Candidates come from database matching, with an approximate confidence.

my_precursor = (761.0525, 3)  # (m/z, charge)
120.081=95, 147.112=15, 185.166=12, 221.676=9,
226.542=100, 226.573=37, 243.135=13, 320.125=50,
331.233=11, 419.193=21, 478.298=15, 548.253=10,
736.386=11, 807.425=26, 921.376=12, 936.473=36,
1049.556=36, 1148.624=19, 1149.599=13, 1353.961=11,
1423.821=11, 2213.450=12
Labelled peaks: Imm-F 120.081, y1 147.112, int. LE 243.135, b3 320.125, y3 331.233, b4 419.193, y4 478.298, y6 736.386, y7 807.425, b10 921.376, y8 936.473, y9 1049.556, y10 1148.624
Candidate sequences:
1. DGFVMGEGAGVLVLEAEEFAIK, probability 99%
Elemental formula: C103H161N23O33S
Calculated monoisotopic mass: 2280.1348 Da
Precursor error: +0.4 ppm
Matched intensity: 62%
Cleavages seen: 11 of 21
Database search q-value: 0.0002
Organism: Fervidobacterium gondwanense
Residues whose order the peaks leave open: D1-F3, M5-G10, V11-L12, A20-I21

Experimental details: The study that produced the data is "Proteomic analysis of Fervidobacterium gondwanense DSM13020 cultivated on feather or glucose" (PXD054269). Derived from Fervidobacterium gondwanense DSM 13020. Sample details: strain: DSM 13020; genome: CP126501. Peptides were generated by digestion with trypsin. Instrument: Orbitrap Exploris 480.